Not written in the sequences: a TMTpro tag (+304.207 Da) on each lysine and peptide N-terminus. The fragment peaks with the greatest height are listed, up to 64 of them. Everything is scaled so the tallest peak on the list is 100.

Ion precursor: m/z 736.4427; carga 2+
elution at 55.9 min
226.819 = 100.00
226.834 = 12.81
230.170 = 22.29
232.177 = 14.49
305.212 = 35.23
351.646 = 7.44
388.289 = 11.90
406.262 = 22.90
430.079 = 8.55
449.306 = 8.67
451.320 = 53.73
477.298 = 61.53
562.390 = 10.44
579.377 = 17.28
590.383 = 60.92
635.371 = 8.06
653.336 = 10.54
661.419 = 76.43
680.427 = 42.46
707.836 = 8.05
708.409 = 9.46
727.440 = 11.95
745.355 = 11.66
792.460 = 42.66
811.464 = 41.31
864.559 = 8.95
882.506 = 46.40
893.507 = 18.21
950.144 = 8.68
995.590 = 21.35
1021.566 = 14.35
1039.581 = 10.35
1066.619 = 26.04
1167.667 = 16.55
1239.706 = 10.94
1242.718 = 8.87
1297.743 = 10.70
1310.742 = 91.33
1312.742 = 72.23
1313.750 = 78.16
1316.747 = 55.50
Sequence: TALAMTQK (almost certain, 99%)
Modifications: only the fixed ones
Chemical formula: C52[13C]14H116N12[15N]4O18S
Calculated mass: 1470.8725 Da
Mass error: -1.1 ppm
Explained intensity: 51%
Bond coverage: 7 of 7
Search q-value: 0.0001
Order taken from the database: none
Annotation: 305.212 -> tag ion, 406.262 -> b1+, 449.306 -> a2+, 451.320 -> y1+, 477.298 -> b2+, 562.390 -> a3+, 579.377 -> y2+, 590.383 -> b3+, 661.419 -> b4+, 680.427 -> y3+, 727.440 -> precursor-H2O++, 792.460 -> b5+, 811.464 -> y4+, 882.506 -> y5+, 893.507 -> b6+, 995.590 -> y6+, 1021.566 -> b7+, 1066.619 -> y7+

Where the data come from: Protein cleavage by trypsin. The peptides were measured on Orbitrap Fusion Lumos.